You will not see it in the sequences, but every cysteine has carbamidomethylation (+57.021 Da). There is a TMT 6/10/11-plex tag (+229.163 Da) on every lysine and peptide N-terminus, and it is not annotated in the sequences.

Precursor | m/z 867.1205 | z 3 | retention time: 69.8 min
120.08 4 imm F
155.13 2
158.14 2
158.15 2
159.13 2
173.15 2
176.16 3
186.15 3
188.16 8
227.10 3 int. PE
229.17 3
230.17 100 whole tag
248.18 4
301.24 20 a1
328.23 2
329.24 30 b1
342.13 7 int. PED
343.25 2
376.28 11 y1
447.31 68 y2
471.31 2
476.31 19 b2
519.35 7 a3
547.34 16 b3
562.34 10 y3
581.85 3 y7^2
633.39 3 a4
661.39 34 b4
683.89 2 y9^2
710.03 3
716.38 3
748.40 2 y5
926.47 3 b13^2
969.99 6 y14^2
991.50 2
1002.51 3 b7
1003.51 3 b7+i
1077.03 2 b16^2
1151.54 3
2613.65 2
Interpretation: VFANPEDCAGFGKGEN[+0.9840]AK
Estimated confidence: 0.99
Lower-ranked matches: n/a
Theoretical neutral mass: 2598.3357 Da
Precursor mass error: +1.5 ppm
Intensity explained: 87%
Backbone bonds with an ion: 11 of 17
Protein: Microsomal glutathione S-transferase 1 (Mgst1, Q91VS7)
Residues: 43-60
Protein's organism: Mus musculus
Order not fixed by the main ion series: P5-D7, C8-A9, G10-F11, G12-K13, G14-E15

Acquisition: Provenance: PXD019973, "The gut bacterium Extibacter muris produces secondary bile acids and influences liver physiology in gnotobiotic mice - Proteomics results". Source organism: Mus musculus. For digestion, trypsin was used. The peptides were measured on Q Exactive HF.